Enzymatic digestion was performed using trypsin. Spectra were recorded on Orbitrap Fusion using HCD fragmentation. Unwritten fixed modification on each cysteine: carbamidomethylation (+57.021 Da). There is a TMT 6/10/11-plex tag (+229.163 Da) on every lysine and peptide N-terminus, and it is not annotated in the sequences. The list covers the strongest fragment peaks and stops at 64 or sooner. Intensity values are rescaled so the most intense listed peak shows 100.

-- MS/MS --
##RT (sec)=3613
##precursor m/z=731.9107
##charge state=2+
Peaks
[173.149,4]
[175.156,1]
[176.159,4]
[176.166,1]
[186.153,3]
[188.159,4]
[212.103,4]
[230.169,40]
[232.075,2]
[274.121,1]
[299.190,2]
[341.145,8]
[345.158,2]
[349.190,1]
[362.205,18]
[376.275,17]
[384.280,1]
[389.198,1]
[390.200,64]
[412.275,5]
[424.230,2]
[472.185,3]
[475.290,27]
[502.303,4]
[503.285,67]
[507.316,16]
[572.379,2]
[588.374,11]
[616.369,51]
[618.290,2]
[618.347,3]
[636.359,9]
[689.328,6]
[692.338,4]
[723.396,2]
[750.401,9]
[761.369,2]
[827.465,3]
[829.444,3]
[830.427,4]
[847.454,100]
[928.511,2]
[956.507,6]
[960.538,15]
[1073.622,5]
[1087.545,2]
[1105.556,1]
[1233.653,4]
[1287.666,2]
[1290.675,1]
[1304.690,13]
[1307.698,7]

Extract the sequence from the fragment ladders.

The precursor has m/z 731.9107 and charge 2+, which gives a neutral mass of 1461.807 Da.

y ions read from the C-terminal end; the starting point is water plus a proton (19.018):
y1 376.275: +357.257 = K(+229.16)
y2 507.316: +131.041 = M
y3 636.359: +129.043 = E
y4 750.401: +114.042 = N
y5 847.454: +97.053 = P
y6 960.538: +113.084 = L/I
y7 1073.622: +113.084 = L/I
Last y ion to MH+: 389.19 = C(+57.02) with the terminal +229.16

Here is the b series, read from the N-terminus and starting from a proton (1.007):
b1 390.200: +389.193 = C(+57.02) with the terminal +229.16
b2 503.285: +113.085 = L/I
b3 616.369: +113.084 = L/I
b5 827.465: +211.096 = a gap that could be N + P
b6 956.507: +129.042 = E
b7 1087.545: +131.038 = M
MH+ less water exceeds the last b ion by 357.26, corresponding to K(+229.16)

Assigned peptide CIIPNEMK, theoretical mass 1461.809 Da. The steps do not tell L from I, so the letters chosen there are not shown by the ladders.

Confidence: 99%
Ions assigned:
ion	m/z
y5	847.454
b2	503.285
b1	390.200
b3	616.369
tag ion	230.169
a2	475.290
a1	362.205
y1	376.275
y2	507.316
y6	960.538
a3	588.374
y4	750.401
y3	636.359
PNE internal	341.145
b6	956.507
y7	1073.622
y5-NH3	830.427
PN internal	212.103
b5	827.465
y3-H2O	618.347
y5-H2O	829.444
PNEM internal	472.185
a6	928.511
b7	1087.545
parent-NH3++	723.396
y5++	424.230